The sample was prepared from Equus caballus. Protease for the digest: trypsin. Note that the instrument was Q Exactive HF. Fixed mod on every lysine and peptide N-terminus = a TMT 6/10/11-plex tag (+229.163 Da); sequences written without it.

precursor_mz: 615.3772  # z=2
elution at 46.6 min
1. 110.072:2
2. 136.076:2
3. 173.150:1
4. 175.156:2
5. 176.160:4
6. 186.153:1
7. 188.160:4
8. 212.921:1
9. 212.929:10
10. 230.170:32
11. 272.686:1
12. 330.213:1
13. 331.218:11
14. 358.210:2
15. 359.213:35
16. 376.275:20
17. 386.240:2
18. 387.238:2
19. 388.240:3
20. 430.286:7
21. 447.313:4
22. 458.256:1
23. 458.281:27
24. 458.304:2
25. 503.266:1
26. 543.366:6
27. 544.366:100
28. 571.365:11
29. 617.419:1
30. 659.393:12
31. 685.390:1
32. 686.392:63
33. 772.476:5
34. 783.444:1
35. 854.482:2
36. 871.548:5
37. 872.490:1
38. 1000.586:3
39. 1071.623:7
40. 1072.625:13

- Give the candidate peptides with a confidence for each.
  #1 EVIDPAK	0.98

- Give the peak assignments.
  m/z 376.275: y(1)
m/z 447.313: y(2)
m/z 544.366: y(3)
m/z 659.393: y(4)
m/z 772.476: y(5)
m/z 871.548: y(6)
m/z 359.213: b(1)
m/z 458.281: b(2)
m/z 571.365: b(3)
m/z 686.392: b(4)
m/z 783.444: b(5)
m/z 854.482: b(6)
m/z 331.218: a(1)
m/z 430.286: a(2)
m/z 543.366: a(3)
m/z 230.170: tag ion

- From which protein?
  Alpha-2-HS-glycoprotein (AHSG, A0A5F5Q0V8), residues 211 to 217 (shared; other genes: 1).

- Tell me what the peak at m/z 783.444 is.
  m/z 783.444 is b(5): the first 5 residues (EVIDP), charge 1+.

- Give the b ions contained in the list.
  b1, b2, b3, b4, b5 and b6.